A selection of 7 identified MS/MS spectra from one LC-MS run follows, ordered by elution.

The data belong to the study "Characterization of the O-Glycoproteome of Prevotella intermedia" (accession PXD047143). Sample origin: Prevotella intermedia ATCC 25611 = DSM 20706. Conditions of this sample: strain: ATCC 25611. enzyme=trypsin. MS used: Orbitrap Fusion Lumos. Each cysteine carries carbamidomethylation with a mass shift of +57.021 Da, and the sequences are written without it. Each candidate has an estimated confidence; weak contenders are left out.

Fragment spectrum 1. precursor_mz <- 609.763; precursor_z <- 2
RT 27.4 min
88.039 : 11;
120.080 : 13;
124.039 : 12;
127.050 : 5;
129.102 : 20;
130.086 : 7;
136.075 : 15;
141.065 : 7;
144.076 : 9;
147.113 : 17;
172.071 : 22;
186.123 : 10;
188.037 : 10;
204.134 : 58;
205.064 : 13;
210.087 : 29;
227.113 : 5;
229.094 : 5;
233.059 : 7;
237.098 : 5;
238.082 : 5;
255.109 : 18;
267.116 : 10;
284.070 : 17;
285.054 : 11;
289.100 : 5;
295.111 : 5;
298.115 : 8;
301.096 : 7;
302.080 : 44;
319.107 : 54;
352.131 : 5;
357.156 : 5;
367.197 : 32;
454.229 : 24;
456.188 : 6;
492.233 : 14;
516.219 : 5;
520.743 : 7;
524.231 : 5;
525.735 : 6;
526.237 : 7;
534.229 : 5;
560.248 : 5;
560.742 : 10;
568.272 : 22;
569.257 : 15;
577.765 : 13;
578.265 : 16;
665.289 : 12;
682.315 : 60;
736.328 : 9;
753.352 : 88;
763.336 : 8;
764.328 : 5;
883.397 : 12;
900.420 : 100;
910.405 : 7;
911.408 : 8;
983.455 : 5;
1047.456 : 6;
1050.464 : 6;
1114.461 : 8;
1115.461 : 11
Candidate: NGM[Oxidation]FANNSYGK
Certainty: confident
Peak annotations:
88.039 : 11 ?;
120.080 : 13 immonium F;
124.039 : 12 ?;
127.050 : 5 ?;
129.102 : 20 y1-H2O;
130.086 : 7 y1-NH3;
136.075 : 15 immonium Y;
141.065 : 7 ?;
144.076 : 9 a2;
147.113 : 17 y1;
172.071 : 22 b2;
186.123 : 10 y2-H2O;
188.037 : 10 ?;
204.134 : 58 y2;
205.064 : 13 int. GM[Oxidation];
210.087 : 29 ?;
227.113 : 5 ?;
229.094 : 5 int. NN;
233.059 : 7 ?;
237.098 : 5 ?;
238.082 : 5 ?;
255.109 : 18 b3-CH4SO;
267.116 : 10 int. M[Oxidation]F-CO;
284.070 : 17 ?;
285.054 : 11 ?;
289.100 : 5 ?;
295.111 : 5 int. M[Oxidation]F;
298.115 : 8 ?;
301.096 : 7 b3-H2O;
302.080 : 44 b3-NH3;
319.107 : 54 b3;
352.131 : 5 int. GM[Oxidation]F;
357.156 : 5 ?;
367.197 : 32 y3;
454.229 : 24 y4;
456.188 : 6 ?;
492.233 : 14 y9-CH4SO^2;
516.219 : 5 ?;
520.743 : 7 ?;
524.231 : 5 y9^2;
525.735 : 6 ?;
526.237 : 7 ?;
534.229 : 5 ?;
560.248 : 5 ?;
560.742 : 10 ?;
568.272 : 22 y5;
569.257 : 15 ?;
577.765 : 13 precursor-CH4SO^2;
578.265 : 16 precursor-CH4SO^2 M+1;
665.289 : 12 y6-NH3;
682.315 : 60 y6;
736.328 : 9 y7-NH3;
753.352 : 88 y7;
763.336 : 8 ?;
764.328 : 5 ?;
883.397 : 12 y8-NH3;
900.420 : 100 y8;
910.405 : 7 ?;
911.408 : 8 ?;
983.455 : 5 y9-CH4SO;
1047.456 : 6 y9;
1050.464 : 6 ?;
1114.461 : 8 ?;
1115.461 : 11 ?

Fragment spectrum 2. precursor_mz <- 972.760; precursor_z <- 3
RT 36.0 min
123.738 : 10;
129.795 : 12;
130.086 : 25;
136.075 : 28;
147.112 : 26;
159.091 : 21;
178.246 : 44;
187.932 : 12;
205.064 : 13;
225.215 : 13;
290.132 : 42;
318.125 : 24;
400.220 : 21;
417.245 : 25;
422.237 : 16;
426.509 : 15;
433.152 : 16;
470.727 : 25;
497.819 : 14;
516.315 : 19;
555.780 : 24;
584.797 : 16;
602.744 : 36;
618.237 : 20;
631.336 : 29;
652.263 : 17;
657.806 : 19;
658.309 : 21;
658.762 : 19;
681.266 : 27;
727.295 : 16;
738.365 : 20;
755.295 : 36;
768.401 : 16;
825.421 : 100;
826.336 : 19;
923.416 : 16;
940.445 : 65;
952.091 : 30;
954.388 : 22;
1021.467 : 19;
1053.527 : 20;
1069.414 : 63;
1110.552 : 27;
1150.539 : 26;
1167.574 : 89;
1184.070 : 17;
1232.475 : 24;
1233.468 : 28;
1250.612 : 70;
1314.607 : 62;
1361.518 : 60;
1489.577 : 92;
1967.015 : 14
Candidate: MWDNAHAQDYEQIM[Oxidation]GGIDGHDVNGVK
Certainty: confident
Peak annotations:
123.738 : 10 ?;
129.795 : 12 ?;
130.086 : 25 y1-NH3;
136.075 : 28 immonium Y;
147.112 : 26 y1;
159.091 : 21 immonium W;
178.246 : 44 ?;
187.932 : 12 ?;
205.064 : 13 int. M[Oxidation]G;
225.215 : 13 ?;
290.132 : 42 a2;
318.125 : 24 b2;
400.220 : 21 y4-NH3;
417.245 : 25 y4;
422.237 : 16 ?;
426.509 : 15 ?;
433.152 : 16 b3;
470.727 : 25 y9^2;
497.819 : 14 ?;
516.315 : 19 y5;
555.780 : 24 y11^2;
584.797 : 16 ?;
602.744 : 36 ?;
618.237 : 20 b5;
631.336 : 29 y6;
652.263 : 17 ?;
657.806 : 19 y13^2;
658.309 : 21 y13^2 M+1;
658.762 : 19 ?;
681.266 : 27 b11^2;
727.295 : 16 a6;
738.365 : 20 ?;
755.295 : 36 b6;
768.401 : 16 y7;
825.421 : 100 y8;
826.336 : 19 b7;
923.416 : 16 y9-NH3;
940.445 : 65 y9;
952.091 : 30 ?;
954.388 : 22 b8;
1021.467 : 19 ?;
1053.527 : 20 y10;
1069.414 : 63 b9;
1110.552 : 27 y11;
1150.539 : 26 y12-NH3;
1167.574 : 89 y12;
1184.070 : 17 ?;
1232.475 : 24 b10;
1233.468 : 28 b10 M+1;
1250.612 : 70 y13-CH4SO;
1314.607 : 62 y13;
1361.518 : 60 b11;
1489.577 : 92 b12;
1967.015 : 14 ?

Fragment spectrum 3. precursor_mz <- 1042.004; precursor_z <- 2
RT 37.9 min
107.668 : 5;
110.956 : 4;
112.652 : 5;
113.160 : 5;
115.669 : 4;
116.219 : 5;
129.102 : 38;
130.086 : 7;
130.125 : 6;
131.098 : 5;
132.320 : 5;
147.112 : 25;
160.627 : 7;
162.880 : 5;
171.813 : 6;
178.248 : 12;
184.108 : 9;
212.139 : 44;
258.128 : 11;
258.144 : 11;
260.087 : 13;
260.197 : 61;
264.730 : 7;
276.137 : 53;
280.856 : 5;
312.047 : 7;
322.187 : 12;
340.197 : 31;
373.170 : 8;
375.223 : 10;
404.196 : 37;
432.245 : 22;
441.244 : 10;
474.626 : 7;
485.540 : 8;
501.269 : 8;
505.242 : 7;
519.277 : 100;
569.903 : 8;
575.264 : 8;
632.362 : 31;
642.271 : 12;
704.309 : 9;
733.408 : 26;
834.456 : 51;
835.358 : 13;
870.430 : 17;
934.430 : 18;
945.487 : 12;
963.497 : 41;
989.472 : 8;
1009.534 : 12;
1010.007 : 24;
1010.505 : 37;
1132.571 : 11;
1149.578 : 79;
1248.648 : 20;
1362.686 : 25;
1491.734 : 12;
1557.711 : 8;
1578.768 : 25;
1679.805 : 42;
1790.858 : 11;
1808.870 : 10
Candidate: M[Oxidation]KQTSENVWETTISGDLK
Certainty: confident
Peak annotations:
107.668 : 5 ?;
110.956 : 4 ?;
112.652 : 5 ?;
113.160 : 5 ?;
115.669 : 4 ?;
116.219 : 5 ?;
129.102 : 38 y1-H2O;
130.086 : 7 y1-NH3;
130.125 : 6 ?;
131.098 : 5 ?;
132.320 : 5 ?;
147.112 : 25 y1;
160.627 : 7 ?;
162.880 : 5 ?;
171.813 : 6 ?;
178.248 : 12 ?;
184.108 : 9 ?;
212.139 : 44 b2-CH4SO;
258.128 : 11 b2-H2O;
258.144 : 11 int. ISG;
260.087 : 13 int. SGD;
260.197 : 61 y2;
264.730 : 7 ?;
276.137 : 53 b2;
280.856 : 5 ?;
312.047 : 7 ?;
322.187 : 12 ?;
340.197 : 31 b3-CH4SO;
373.170 : 8 int. ISGD;
375.223 : 10 y3;
404.196 : 37 b3;
432.245 : 22 y4;
441.244 : 10 b4-CH4SO;
474.626 : 7 ?;
485.540 : 8 ?;
501.269 : 8 y5-H2O;
505.242 : 7 b4;
519.277 : 100 y5;
569.903 : 8 ?;
575.264 : 8 ?;
632.362 : 31 y6;
642.271 : 12 ?;
704.309 : 9 ?;
733.408 : 26 y7;
834.456 : 51 y8;
835.358 : 13 b7;
870.430 : 17 b8-CH4SO;
934.430 : 18 b8;
945.487 : 12 y9-H2O;
963.497 : 41 y9;
989.472 : 8 ?;
1009.534 : 12 ?;
1010.007 : 24 precursor-CH4SO^2;
1010.505 : 37 precursor-CH4SO^2 M+1;
1132.571 : 11 ?;
1149.578 : 79 y10;
1248.648 : 20 y11;
1362.686 : 25 y12;
1491.734 : 12 y13;
1557.711 : 8 ?;
1578.768 : 25 y14;
1679.805 : 42 y15;
1790.858 : 11 y16-NH3;
1808.870 : 10 ?

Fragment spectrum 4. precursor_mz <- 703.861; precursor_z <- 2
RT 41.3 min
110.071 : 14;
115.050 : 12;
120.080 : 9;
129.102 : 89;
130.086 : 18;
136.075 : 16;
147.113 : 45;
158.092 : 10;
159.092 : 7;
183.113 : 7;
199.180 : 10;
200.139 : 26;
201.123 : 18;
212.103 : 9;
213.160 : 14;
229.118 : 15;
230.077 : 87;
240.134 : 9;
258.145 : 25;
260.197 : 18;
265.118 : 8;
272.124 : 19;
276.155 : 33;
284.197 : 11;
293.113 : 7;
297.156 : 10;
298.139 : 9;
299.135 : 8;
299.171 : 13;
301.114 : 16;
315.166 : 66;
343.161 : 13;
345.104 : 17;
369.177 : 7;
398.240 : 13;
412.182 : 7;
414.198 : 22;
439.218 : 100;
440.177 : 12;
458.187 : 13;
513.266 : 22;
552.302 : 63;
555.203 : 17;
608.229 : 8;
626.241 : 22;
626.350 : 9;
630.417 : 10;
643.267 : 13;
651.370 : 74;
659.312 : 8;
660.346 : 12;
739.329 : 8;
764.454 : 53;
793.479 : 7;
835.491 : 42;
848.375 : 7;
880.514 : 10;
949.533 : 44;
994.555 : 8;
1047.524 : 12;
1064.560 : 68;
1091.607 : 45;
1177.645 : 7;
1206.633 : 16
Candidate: GGDLDNAIVIYEK
Certainty: confident
Peak annotations:
110.071 : 14 ?;
115.050 : 12 b2;
120.080 : 9 ?;
129.102 : 89 y1-H2O;
130.086 : 18 y1-NH3;
136.075 : 16 immonium Y;
147.113 : 45 y1;
158.092 : 10 ?;
159.092 : 7 ?;
183.113 : 7 ?;
199.180 : 10 ?;
200.139 : 26 ?;
201.123 : 18 int. DL-CO;
212.103 : 9 ?;
213.160 : 14 int. IV;
229.118 : 15 int. DL;
230.077 : 87 b3;
240.134 : 9 ?;
258.145 : 25 y2-H2O;
260.197 : 18 ?;
265.118 : 8 int. YE-CO;
272.124 : 19 ?;
276.155 : 33 y2;
284.197 : 11 int. AIV;
293.113 : 7 int. YE;
297.156 : 10 ?;
298.139 : 9 ?;
299.135 : 8 ?;
299.171 : 13 int. NAI;
301.114 : 16 int. DNA;
315.166 : 66 a4;
343.161 : 13 b4;
345.104 : 17 ?;
369.177 : 7 ?;
398.240 : 13 int. NAIV;
412.182 : 7 ?;
414.198 : 22 int. LDNA;
439.218 : 100 y3;
440.177 : 12 b5-H2O;
458.187 : 13 b5;
513.266 : 22 ?;
552.302 : 63 y4;
555.203 : 17 b6-NH3;
608.229 : 8 ?;
626.241 : 22 b7-NH3;
626.350 : 9 ?;
630.417 : 10 ?;
643.267 : 13 b7;
651.370 : 74 y5;
659.312 : 8 ?;
660.346 : 12 ?;
739.329 : 8 b8-NH3;
764.454 : 53 y6;
793.479 : 7 ?;
835.491 : 42 y7;
848.375 : 7 ?;
880.514 : 10 ?;
949.533 : 44 y8;
994.555 : 8 ?;
1047.524 : 12 y9-NH3;
1064.560 : 68 y9;
1091.607 : 45 ?;
1177.645 : 7 y10;
1206.633 : 16 ?

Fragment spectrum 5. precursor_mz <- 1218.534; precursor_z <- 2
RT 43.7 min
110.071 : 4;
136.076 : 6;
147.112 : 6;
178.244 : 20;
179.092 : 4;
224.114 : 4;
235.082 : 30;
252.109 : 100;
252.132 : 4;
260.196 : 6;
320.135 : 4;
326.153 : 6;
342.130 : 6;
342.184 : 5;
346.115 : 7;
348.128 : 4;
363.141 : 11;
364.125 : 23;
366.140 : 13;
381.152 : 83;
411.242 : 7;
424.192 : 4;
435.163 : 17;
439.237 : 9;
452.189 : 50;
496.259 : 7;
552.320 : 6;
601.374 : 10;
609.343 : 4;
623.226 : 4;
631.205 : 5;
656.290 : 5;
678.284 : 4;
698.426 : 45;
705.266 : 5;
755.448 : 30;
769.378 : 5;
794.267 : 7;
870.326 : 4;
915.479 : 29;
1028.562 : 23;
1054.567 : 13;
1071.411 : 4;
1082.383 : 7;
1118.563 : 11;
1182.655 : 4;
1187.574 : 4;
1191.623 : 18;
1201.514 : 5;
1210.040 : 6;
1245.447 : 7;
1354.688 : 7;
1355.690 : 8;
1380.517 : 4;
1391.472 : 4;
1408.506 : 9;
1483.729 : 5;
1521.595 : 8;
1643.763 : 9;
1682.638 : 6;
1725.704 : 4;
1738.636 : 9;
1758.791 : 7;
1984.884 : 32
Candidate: NHEAPEDCEYYLCGPPMLIK
Certainty: confident
Peak annotations:
110.071 : 4 immonium H;
136.076 : 6 immonium Y;
147.112 : 6 y1;
178.244 : 20 ?;
179.092 : 4 ?;
224.114 : 4 a2;
235.082 : 30 b2-NH3;
252.109 : 100 b2;
252.132 : 4 int. GPP;
260.196 : 6 y2;
320.135 : 4 ?;
326.153 : 6 int. PPM;
342.130 : 6 int. PED;
342.184 : 5 int. PML;
346.115 : 7 ?;
348.128 : 4 ?;
363.141 : 11 b3-H2O;
364.125 : 23 b3-NH3;
366.140 : 13 ?;
381.152 : 83 b3;
411.242 : 7 ?;
424.192 : 4 a4;
435.163 : 17 b4-NH3;
439.237 : 9 int. PPML;
452.189 : 50 b4;
496.259 : 7 ?;
552.320 : 6 int. PPMLI;
601.374 : 10 y5;
609.343 : 4 ?;
623.226 : 4 b10^2;
631.205 : 5 int. PEDCE;
656.290 : 5 ?;
678.284 : 4 b6;
698.426 : 45 y6;
705.266 : 5 ?;
755.448 : 30 y7;
769.378 : 5 ?;
794.267 : 7 int. PEDCEY;
870.326 : 4 ?;
915.479 : 29 y8;
1028.562 : 23 y9;
1054.567 : 13 ?;
1071.411 : 4 ?;
1082.383 : 7 b9;
1118.563 : 11 ?;
1182.655 : 4 ?;
1187.574 : 4 ?;
1191.623 : 18 y10;
1201.514 : 5 ?;
1210.040 : 6 ?;
1245.447 : 7 b10;
1354.688 : 7 y11;
1355.690 : 8 y11 M+1;
1380.517 : 4 a11;
1391.472 : 4 b11-NH3;
1408.506 : 9 b11;
1483.729 : 5 y12;
1521.595 : 8 b12;
1643.763 : 9 y13;
1682.638 : 6 ?;
1725.704 : 4 ?;
1738.636 : 9 b14;
1758.791 : 7 y14;
1984.884 : 32 y16

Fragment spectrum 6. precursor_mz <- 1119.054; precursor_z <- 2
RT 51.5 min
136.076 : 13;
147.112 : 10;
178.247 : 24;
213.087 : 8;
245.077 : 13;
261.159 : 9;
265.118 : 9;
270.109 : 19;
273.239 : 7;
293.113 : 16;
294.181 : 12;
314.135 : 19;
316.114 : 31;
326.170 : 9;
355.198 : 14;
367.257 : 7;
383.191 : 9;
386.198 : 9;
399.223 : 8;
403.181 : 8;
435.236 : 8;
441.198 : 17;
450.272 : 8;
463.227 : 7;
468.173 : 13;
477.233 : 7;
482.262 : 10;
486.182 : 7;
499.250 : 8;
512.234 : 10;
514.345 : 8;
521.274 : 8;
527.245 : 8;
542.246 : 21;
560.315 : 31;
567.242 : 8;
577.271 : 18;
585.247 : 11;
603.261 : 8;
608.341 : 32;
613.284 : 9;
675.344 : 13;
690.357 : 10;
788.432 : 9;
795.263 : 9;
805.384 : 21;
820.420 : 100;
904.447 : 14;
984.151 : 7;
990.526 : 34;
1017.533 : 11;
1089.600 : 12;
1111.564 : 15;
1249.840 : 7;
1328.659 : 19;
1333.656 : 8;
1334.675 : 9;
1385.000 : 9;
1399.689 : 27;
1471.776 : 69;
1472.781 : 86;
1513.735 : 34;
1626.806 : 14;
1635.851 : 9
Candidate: STVDEAYPGDIVGLPDTGGVFK
Certainty: probable
Peak annotations:
136.076 : 13 immonium Y;
147.112 : 10 y1;
178.247 : 24 ?;
213.087 : 8 ?;
245.077 : 13 ?;
261.159 : 9 ?;
265.118 : 9 ?;
270.109 : 19 int. PGD;
273.239 : 7 ?;
293.113 : 16 ?;
294.181 : 12 y2;
314.135 : 19 int. PDT;
316.114 : 31 int. DEA;
326.170 : 9 int. LPD;
355.198 : 14 ?;
367.257 : 7 ?;
383.191 : 9 int. PGDI;
386.198 : 9 ?;
399.223 : 8 ?;
403.181 : 8 b4;
435.236 : 8 ?;
441.198 : 17 ?;
450.272 : 8 y4;
463.227 : 7 ?;
468.173 : 13 ?;
477.233 : 7 ?;
482.262 : 10 int. PGDIV;
486.182 : 7 ?;
499.250 : 8 ?;
512.234 : 10 ?;
514.345 : 8 ?;
521.274 : 8 ?;
527.245 : 8 int. PDTGGV;
542.246 : 21 ?;
560.315 : 31 ?;
567.242 : 8 ?;
577.271 : 18 ?;
585.247 : 11 b6-H2O;
603.261 : 8 b6;
608.341 : 32 y6;
613.284 : 9 ?;
675.344 : 13 ?;
690.357 : 10 ?;
788.432 : 9 ?;
795.263 : 9 ?;
805.384 : 21 ?;
820.420 : 100 y8;
904.447 : 14 ?;
984.151 : 7 ?;
990.526 : 34 y10;
1017.533 : 11 ?;
1089.600 : 12 y11;
1111.564 : 15 ?;
1249.840 : 7 ?;
1328.659 : 19 ?;
1333.656 : 8 ?;
1334.675 : 9 ?;
1385.000 : 9 ?;
1399.689 : 27 b14-H2O;
1471.776 : 69 y15;
1472.781 : 86 y15 M+1;
1513.735 : 34 ?;
1626.806 : 14 ?;
1635.851 : 9 ?

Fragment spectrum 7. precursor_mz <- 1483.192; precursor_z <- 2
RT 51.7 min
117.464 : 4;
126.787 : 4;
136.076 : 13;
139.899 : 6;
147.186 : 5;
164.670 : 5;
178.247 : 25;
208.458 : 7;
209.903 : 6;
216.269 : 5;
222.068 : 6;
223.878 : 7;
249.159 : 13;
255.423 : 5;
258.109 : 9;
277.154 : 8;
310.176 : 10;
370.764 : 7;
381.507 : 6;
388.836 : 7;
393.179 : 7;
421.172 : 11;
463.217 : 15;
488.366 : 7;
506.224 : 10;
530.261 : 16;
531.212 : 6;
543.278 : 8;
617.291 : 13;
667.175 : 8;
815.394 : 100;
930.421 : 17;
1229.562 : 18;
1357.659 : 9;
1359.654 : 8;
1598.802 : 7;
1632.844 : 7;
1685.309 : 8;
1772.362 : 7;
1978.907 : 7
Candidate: YIADAYSGFTYDQLKDALDPTSGYYK
Certainty: probable
Peak annotations:
117.464 : 4 ?;
126.787 : 4 ?;
136.076 : 13 immonium Y;
139.899 : 6 ?;
147.186 : 5 ?;
164.670 : 5 ?;
178.247 : 25 ?;
208.458 : 7 ?;
209.903 : 6 ?;
216.269 : 5 ?;
222.068 : 6 ?;
223.878 : 7 ?;
249.159 : 13 a2;
255.423 : 5 ?;
258.109 : 9 int. ADA;
277.154 : 8 b2;
310.176 : 10 y2;
370.764 : 7 ?;
381.507 : 6 ?;
388.836 : 7 ?;
393.179 : 7 int. SGFT;
421.172 : 11 int. ADAY;
463.217 : 15 b4;
488.366 : 7 ?;
506.224 : 10 int. PTSGY;
530.261 : 16 y4;
531.212 : 6 ?;
543.278 : 8 ?;
617.291 : 13 y5;
667.175 : 8 ?;
815.394 : 100 y7;
930.421 : 17 y8;
1229.562 : 18 y11;
1357.659 : 9 y12;
1359.654 : 8 ?;
1598.802 : 7 y14;
1632.844 : 7 ?;
1685.309 : 8 ?;
1772.362 : 7 ?;
1978.907 : 7 ?